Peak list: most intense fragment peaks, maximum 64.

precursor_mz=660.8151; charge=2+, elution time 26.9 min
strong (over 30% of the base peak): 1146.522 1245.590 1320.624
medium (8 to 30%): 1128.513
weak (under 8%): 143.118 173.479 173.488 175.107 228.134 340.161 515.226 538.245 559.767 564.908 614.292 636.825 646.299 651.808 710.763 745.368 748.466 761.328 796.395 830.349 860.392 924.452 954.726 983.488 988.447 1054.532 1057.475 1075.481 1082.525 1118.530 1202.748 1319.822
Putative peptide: VQM(+15.99)DRVDQSAVG (0.99)
Calculated mass: 1319.6140 Da; Precursor error: +1.3 ppm; Share of listed intensity explained: 88%; Bond coverage: 8 of 11; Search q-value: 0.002; Organism: Homo sapiens
Annotated peaks:
y2+: 175.11
b2+: 228.13
b9++: 538.25
b11-H2O++: 614.29
b5+: 646.30
prec-H2O++: 651.81
b6+: 745.37
b7-CH4SO+: 796.40
b7+: 860.39
b8-CH4SO+: 924.45
b8+: 988.45
b9-H2O+: 1057.48
b9+: 1075.48
b10-CH4SO+: 1082.53
a10+: 1118.53
b10-H2O+: 1128.51
b10+: 1146.52
b11+: 1245.59
prec+: 1320.62

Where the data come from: The biological source of the sample is Homo sapiens. Sample preparation did not include digestion with a protease. The peptides were measured on Orbitrap Fusion.